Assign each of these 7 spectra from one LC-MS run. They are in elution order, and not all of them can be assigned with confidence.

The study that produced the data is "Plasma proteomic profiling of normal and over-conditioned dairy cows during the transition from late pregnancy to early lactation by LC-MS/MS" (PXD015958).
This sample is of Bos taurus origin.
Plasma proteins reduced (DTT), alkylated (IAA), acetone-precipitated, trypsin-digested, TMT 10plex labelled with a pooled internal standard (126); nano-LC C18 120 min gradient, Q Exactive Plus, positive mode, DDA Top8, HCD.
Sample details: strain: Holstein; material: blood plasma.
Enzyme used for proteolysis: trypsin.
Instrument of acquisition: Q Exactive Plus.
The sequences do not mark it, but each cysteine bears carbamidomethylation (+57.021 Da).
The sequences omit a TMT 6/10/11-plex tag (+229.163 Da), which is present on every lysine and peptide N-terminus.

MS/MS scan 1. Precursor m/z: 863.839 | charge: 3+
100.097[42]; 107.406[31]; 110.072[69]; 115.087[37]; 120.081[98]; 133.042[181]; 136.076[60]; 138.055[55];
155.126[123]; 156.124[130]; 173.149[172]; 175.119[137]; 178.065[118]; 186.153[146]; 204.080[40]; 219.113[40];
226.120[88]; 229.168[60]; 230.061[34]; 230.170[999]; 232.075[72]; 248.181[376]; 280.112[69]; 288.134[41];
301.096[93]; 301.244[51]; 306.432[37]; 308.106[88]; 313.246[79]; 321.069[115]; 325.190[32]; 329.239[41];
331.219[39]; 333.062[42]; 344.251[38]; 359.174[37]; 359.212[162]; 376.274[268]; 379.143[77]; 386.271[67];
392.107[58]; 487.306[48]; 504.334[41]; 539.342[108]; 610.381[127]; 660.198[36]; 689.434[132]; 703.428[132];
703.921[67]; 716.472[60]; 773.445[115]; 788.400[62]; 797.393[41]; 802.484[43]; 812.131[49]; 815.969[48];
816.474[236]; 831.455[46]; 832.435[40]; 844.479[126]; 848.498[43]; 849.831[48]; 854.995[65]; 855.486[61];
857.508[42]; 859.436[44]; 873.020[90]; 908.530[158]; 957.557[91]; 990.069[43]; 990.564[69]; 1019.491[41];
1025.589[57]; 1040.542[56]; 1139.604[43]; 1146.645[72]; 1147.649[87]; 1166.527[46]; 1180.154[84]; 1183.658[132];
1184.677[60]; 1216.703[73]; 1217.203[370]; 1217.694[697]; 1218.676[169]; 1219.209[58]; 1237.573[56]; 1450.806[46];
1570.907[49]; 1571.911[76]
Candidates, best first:
1. KETACKPEIAYAYK picked at isotope +1 (99%)
Monoisotopic mass: 2587.4855 Da; Protein's organism: Bos taurus
Labelled peaks: intact tag at 230.170 | y1 at 376.274 | b8(2+) at 816.474 | C(cam) immonium at 133.042 | b10(2+) at 908.530 | y8 at 1183.658 | b6(2+) at 703.428 | y3 at 610.381 | y5 at 844.479 | y4 at 773.445 | y2 at 539.342 | y6 at 957.557 | b9(2+) at 873.020 | b11(2+) iso1 at 990.564 | Y immonium at 136.076 | b2 at 716.472 | b12(2+) at 1025.589 | b11(2+) at 990.069 | prec-H2O(3+) at 857.508

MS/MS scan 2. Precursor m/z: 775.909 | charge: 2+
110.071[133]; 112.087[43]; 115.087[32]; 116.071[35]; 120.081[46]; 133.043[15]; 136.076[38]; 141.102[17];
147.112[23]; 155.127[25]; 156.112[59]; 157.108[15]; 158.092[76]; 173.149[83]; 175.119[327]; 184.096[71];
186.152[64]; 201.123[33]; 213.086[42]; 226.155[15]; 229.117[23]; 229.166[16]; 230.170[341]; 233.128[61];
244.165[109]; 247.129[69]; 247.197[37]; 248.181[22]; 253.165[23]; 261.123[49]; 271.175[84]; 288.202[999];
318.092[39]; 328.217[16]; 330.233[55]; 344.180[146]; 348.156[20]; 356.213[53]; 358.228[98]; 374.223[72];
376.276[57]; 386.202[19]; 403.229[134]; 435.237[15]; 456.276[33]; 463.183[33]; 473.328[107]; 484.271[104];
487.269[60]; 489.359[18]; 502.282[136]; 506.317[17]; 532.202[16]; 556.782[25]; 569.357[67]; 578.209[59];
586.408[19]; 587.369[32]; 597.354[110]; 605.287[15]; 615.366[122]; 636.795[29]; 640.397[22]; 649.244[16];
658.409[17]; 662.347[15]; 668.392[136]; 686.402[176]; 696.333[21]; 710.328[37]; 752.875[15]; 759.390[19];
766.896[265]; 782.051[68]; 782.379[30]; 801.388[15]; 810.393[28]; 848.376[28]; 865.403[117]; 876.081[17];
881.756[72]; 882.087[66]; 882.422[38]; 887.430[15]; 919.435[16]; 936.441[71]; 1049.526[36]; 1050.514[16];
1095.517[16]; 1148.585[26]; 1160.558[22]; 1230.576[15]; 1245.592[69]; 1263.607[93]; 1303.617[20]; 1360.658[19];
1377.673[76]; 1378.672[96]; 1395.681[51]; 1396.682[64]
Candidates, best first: unassigned

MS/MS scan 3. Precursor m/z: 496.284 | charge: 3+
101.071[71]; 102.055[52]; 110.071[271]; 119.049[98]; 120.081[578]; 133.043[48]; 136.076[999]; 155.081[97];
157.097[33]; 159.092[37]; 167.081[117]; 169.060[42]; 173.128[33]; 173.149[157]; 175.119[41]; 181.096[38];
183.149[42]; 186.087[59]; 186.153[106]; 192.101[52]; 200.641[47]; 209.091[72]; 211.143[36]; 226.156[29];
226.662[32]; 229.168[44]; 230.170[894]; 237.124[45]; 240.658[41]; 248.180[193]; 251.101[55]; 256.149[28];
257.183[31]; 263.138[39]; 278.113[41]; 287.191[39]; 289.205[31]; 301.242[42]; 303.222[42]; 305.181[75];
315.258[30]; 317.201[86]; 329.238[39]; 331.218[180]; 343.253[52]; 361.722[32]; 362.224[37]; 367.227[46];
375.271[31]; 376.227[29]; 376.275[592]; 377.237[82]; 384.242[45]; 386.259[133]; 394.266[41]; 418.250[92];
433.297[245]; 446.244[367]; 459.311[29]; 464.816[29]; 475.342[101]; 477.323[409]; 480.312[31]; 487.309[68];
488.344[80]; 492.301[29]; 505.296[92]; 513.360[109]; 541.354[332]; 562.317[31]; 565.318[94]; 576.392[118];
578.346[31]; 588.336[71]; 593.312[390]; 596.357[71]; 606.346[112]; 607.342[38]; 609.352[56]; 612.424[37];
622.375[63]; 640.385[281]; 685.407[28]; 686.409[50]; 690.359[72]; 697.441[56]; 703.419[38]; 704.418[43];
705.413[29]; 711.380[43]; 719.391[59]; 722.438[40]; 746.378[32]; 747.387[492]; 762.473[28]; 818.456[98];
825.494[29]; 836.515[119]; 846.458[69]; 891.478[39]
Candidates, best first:
1. SEFPGVYTK picked at isotope +1 (99%)
Monoisotopic mass: 1484.8281 Da; Protein's organism: Bos taurus
Labelled peaks: Y immonium at 136.076 | intact tag at 230.170 | y1 at 376.275 | F immonium at 120.081 | b5 at 747.387 | y2 at 477.323 | b3 at 593.312 | b2 at 446.244 | y3 at 640.385 | a6 at 818.456 | internal-PG at 155.081 | a3 at 565.318 | a2 at 418.250 | b1 at 317.201 | b4 at 690.359 | b6 at 846.458 | y3-H2O at 622.375 | a5 at 719.391 | E immonium at 102.055 | internal-VY at 263.138 | y4-NH3(2+) iso1 at 362.224 | internal-GV at 157.097 | y4-NH3(2+) at 361.722 | a1 at 289.205 | y2-H2O at 459.311

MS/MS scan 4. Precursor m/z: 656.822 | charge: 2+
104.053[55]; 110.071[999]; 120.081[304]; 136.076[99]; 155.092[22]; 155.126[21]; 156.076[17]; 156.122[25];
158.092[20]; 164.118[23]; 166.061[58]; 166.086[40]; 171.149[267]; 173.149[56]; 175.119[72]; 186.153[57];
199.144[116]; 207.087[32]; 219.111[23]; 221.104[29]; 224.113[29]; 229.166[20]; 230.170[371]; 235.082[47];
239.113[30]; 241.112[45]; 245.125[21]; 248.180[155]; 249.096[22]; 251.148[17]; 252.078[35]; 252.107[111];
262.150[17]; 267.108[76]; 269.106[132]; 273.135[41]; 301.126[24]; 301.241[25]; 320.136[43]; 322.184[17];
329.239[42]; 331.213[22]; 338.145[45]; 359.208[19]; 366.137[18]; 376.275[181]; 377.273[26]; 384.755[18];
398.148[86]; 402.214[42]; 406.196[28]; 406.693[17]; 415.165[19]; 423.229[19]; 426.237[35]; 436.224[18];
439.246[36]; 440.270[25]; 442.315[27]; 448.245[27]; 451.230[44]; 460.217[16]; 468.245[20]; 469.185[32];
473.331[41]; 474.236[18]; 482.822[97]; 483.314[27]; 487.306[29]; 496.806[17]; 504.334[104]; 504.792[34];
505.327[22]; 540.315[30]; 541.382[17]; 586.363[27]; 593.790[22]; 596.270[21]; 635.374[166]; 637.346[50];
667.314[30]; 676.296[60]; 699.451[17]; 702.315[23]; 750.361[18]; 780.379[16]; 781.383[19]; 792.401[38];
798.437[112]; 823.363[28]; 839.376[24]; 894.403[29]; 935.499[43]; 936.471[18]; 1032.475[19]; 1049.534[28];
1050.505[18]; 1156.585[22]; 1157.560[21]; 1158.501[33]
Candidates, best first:
1. EN(+0.98)SDFAPFR (80%)
Labelled peaks: intact tag at 230.170 | F immonium at 120.081 | y1 at 175.119 | b4 at 676.296 | y5 at 637.346 | y3-NH3 at 402.214 | b6 at 894.403 | b5 at 823.363 | a1 at 331.213 | y1-NH3 at 158.092 | b1 at 359.208 | b2 at 474.236 | y2 at 322.184

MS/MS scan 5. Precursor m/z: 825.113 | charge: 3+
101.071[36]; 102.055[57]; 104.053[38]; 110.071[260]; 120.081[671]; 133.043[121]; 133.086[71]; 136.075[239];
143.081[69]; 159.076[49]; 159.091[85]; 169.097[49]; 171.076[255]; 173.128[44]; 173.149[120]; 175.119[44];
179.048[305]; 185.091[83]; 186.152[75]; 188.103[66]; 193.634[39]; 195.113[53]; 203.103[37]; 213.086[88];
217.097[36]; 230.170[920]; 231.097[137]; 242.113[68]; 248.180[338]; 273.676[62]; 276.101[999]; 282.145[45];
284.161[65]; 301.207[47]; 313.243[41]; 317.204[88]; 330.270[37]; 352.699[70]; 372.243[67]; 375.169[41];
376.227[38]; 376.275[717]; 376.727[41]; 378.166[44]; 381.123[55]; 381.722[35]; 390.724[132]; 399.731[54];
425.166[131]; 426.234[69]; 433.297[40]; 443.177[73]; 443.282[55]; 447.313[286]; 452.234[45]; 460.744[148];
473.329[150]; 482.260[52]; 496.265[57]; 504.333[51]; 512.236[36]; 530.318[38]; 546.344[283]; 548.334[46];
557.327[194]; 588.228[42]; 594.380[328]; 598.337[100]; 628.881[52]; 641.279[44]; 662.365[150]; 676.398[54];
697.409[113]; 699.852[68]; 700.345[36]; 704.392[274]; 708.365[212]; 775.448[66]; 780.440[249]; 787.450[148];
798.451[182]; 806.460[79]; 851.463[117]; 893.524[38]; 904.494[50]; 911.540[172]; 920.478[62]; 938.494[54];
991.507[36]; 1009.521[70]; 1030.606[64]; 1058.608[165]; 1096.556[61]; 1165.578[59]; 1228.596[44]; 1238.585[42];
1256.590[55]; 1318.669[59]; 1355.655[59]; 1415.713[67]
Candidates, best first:
1. SPPSVTLFPPSTEELNGN(+0.98)K (65%)
2. SPPSVTLFPPSTEELN(+0.98)GNK (35%)
Labelled peaks under the best match: intact tag at 230.170 | y1 at 376.275 | F immonium at 120.081 | b6-H2O at 780.440 | y11(2+) at 708.365 | b6 at 798.451 | b7 at 911.540 | b8 at 1058.608 | y4 at 662.365 | b5 at 697.409 | b4 at 598.337 | b1 at 317.204 | y11-NH3(2+) at 699.852 | y11 at 1415.713 | y5 at 775.448 | internal-PSV at 284.161 | y10 at 1318.669 | E immonium at 102.055 | y15(2+) at 938.494 | internal-PPSVT at 482.260 | y6 at 904.494 | y3 at 548.334 | internal-PPS at 282.145 | internal-PPSTEE at 641.279 | b7-H2O at 893.524 | internal-PPSTE at 512.236

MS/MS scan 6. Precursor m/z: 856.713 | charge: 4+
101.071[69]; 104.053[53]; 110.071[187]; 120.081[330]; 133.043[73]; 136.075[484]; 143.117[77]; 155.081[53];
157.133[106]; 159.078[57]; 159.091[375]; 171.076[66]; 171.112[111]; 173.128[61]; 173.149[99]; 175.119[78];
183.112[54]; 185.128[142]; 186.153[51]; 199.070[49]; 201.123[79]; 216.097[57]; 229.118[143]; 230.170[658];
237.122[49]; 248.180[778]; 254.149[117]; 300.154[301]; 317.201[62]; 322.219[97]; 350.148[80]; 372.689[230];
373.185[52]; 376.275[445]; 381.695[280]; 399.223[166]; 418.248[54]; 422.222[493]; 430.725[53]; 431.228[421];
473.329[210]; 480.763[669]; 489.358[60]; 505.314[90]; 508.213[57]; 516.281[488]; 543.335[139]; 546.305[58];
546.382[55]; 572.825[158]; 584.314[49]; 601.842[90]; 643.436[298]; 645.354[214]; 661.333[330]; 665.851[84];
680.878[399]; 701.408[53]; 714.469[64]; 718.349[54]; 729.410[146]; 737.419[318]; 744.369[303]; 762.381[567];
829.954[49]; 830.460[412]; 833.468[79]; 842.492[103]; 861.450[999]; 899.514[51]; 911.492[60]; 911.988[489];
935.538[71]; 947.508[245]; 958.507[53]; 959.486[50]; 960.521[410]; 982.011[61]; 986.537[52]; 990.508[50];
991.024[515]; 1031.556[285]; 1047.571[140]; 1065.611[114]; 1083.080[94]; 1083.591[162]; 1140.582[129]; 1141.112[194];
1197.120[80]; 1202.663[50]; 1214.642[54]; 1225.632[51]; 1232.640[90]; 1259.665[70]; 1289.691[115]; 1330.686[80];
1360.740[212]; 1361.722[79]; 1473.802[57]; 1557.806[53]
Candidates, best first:
1. ALEWLGSVDTSGSTGYN(+0.98)PGLESRLIITK (45%)
2. ALEWLGSVDTSGSTGYNPGLESRLIITK picked at isotope +1 (5%)
Labelled peaks under the best match: y23(3+) at 861.450 | intact tag at 230.170 | Y immonium at 136.075 | y1 at 376.275 | W immonium at 159.091 | b4 at 729.410 | b3 at 543.335 | b5 at 842.492 | b7 at 986.537 | b6 at 899.514

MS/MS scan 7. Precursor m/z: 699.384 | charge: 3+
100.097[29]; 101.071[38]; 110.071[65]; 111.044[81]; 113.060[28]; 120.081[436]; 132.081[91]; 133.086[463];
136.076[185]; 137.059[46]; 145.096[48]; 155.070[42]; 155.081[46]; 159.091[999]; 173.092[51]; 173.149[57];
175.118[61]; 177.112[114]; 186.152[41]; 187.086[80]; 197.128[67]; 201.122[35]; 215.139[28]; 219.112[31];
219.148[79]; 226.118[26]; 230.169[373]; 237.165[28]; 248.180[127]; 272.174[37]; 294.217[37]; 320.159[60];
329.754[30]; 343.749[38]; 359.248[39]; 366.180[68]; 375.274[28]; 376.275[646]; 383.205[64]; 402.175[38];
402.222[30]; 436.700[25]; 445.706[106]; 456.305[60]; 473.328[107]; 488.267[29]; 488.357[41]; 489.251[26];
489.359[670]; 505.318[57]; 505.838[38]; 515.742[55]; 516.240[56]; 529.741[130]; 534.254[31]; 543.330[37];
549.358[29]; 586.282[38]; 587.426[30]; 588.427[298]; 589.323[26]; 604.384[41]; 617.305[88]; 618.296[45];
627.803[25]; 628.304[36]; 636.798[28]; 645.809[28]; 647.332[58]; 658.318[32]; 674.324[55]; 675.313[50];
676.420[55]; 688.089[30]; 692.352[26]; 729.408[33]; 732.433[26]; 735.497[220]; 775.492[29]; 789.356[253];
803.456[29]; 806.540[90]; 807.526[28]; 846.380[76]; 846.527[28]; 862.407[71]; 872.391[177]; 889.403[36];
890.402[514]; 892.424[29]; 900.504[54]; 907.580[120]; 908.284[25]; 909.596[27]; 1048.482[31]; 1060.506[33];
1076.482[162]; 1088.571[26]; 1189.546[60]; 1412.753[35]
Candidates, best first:
1. GN(+0.98)SEGNTWLTAFVLK (90%)
2. GNSEGN(+0.98)TWLTAFVLK (10%)
Monoisotopic mass: 2095.1356 Da; Protein's organism: Bos taurus
Labelled peaks under the best match: W immonium at 159.091 | y2 at 489.359 | y1 at 376.275 | b7 at 890.402 | F immonium at 120.081 | intact tag at 230.169 | y3 at 588.427 | b6 at 789.356 | y4 at 735.497 | b7-H2O at 872.391 | b8 at 1076.482 | y6 at 907.580 | a7 at 862.407 | internal-LT-H2O at 197.128 | internal-TAF at 320.159 | internal-TA at 173.092 | b5 at 675.313 | internal-TA-CO at 145.096 | internal-TA-H2O at 155.081 | b4 at 618.296 | y1-NH3 at 359.248 | internal-NTW at 402.175 | internal-AF at 219.112 | a8 at 1048.482 | b2 at 402.222 | internal-LT at 215.139 | b3 at 489.251